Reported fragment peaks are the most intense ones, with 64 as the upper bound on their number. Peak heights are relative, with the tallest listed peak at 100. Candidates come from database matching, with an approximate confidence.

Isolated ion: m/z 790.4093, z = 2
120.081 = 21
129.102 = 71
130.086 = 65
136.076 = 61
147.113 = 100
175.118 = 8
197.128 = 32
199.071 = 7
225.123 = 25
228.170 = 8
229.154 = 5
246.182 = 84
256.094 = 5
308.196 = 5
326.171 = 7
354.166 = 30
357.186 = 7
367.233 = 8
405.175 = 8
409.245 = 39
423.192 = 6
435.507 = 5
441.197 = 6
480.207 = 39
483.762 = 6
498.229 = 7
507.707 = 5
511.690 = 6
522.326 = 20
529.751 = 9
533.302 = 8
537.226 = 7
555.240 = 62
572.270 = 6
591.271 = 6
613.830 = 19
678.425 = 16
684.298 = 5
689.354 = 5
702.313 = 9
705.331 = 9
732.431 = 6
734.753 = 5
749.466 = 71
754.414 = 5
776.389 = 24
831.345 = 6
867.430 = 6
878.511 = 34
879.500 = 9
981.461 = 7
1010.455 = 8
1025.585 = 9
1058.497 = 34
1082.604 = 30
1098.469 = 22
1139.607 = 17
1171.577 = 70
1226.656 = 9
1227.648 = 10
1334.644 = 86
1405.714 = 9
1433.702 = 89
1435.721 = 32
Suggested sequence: [Gln->pyro-Glu]-QLESGGFEARLYVK
ID confidence: near certain
Molecular formula: C72H110N18O22
Theoretical neutral mass: 1578.8042 Da
Precursor error: -0.1 ppm
Backbone bonds with an ion: 12 of 13
Protein match: Exocyst complex component 8 (EXOC8, Q8IYI6)
Organism: Homo sapiens
Order not shown by the fragments: Q1-L2
Peaks accounted for:
- 120.081: imm(F)
- 129.102: y1-H2O
- 130.086: y1-NH3
- 136.076: imm(Y)
- 147.113: y1
- 197.128: a2
- 225.123: b2
- 228.170: y2-H2O
- 229.154: y2-NH3
- 246.182: y2
- 326.171: a3
- 354.166: b3
- 357.186: int(EAR)
- 405.175: int(GFEA)
- 409.245: y3
- 423.192: b4-H2O
- 441.197: b4
- 480.207: b5-H2O
- 498.229: b5
- 522.326: y4
- 529.751: b10++
- 537.226: b6-H2O
- 555.240: b6
- 613.830: y11++
- 678.425: y5
- 684.298: b7-H2O
- 702.313: b7
- 732.431: y6-NH3
- 749.466: y6
- 831.345: b8
- 878.511: y7
- 1025.585: y8
- 1058.497: b10
- 1082.604: y9
- 1139.607: y10
- 1171.577: b11
- 1226.656: y11
- 1334.644: b12
- 1405.714: a13
- 1433.702: b13

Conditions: Sampled organism(s): Homo sapiens. Proteolysis was carried out with trypsin. Fragmented using HCD.